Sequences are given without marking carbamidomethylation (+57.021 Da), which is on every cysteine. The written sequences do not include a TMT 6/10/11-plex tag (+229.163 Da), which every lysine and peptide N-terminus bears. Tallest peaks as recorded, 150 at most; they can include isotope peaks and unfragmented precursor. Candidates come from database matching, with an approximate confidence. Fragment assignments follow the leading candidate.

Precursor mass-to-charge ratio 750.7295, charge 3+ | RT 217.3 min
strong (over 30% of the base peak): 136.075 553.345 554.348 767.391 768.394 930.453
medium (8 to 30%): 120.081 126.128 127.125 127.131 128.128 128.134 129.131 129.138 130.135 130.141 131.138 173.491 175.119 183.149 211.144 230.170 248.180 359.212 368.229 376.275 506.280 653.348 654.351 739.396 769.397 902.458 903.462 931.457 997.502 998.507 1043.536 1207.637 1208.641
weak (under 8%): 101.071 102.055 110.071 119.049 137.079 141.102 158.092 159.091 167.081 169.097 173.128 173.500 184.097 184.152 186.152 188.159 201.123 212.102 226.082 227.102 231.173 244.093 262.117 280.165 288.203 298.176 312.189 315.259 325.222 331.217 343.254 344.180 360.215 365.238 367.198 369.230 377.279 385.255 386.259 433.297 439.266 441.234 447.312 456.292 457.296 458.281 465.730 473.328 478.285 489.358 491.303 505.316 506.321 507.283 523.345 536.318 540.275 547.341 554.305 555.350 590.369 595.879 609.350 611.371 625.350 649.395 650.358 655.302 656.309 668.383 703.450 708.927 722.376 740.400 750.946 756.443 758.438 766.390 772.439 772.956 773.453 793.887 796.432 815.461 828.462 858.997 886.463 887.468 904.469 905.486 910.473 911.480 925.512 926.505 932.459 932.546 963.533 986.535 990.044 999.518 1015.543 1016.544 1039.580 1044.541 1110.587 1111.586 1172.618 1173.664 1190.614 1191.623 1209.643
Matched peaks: 175.119: y1, 288.203: y2, 385.255: y3, 456.292: y4, 553.345: y5, 796.432: y7, 910.473: y8, 997.502: y9, 1110.587: y10, 1207.637: y11, 359.212: b1, 506.280: b2, 653.348: b3, 767.391: b4, 930.453: b5, 1043.536: b6, 158.092: y1-NH3, 368.229: y3-NH3, 439.266: y4-NH3, 536.318: y5-NH3, 650.358: y6-H2O, 1190.614: y11-NH3, 331.217: a1, 478.285: a2, 625.350: a3, 739.396: a4, 902.458: a5, 1015.543: a6, 141.102: PA-CO internal, 169.097: PA internal, 173.128: LS-CO internal, 183.149: LP-CO internal, 201.123: LS internal, 211.144: LP internal, 244.093: QD internal, 262.117: FN internal, 280.165: PLS-H2O internal, 298.176: PLS internal, 540.275: PLSNQ internal, 655.302: PLSNQD internal, 101.071: Q immonium, 102.055: E immonium, 120.081: F immonium, 136.075: Y immonium, 230.170: tag ion, 126.128: reporter ion, 127.125: reporter ion, 127.131: reporter ion, 128.128: reporter ion, 128.134: reporter ion, 129.131: reporter ion, 129.138: reporter ion, 130.135: reporter ion, 130.141: reporter ion, 131.138: reporter ion, 137.079: Y immonium 13C, 184.152: LP-CO internal 13C, 231.173: tag ion 13C, 360.215: b1 13C, 369.230: y3-NH3 13C, 386.259: y3 13C, 507.283: b2 13C, 554.348: y5 13C, 555.350: y5 13C2, 654.351: b3 13C, 656.309: PLSNQD internal 13C, 740.400: a4 13C, 768.394: b4 13C, 769.397: b4 13C2, 903.462: a5 13C, 904.469: a5 13C2, 911.480: y8 13C, 931.457: b5 13C, 932.459: b5 13C2, 998.507: y9 13C, 999.518: y9 13C2, 1016.544: a6 13C, 1044.541: b6 13C, 1111.586: y10 13C, 1191.623: y11-NH3 13C, 1208.641: y11 13C, 1209.643: y11 13C2
Candidates, best first: {"EFFNYLPLSNQDPAPIR": "99%"}
Modifications: only the fixed ones | Chemical formula: C102[13C]4H157N24[15N]O29 | Calculated mass: 2249.1684 Da | Precursor error: -0.7 ppm | Bond coverage: 15 of 16 | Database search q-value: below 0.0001 | Observed mass: 2249.167 Da

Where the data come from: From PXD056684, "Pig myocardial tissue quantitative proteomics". Source species: Sus scrofa domesticus. The sample: strain: Large White; material: myocardial tissue. Digestion of the proteins employed trypsin. Precursors were fragmented using HCD; instrument: Orbitrap Fusion.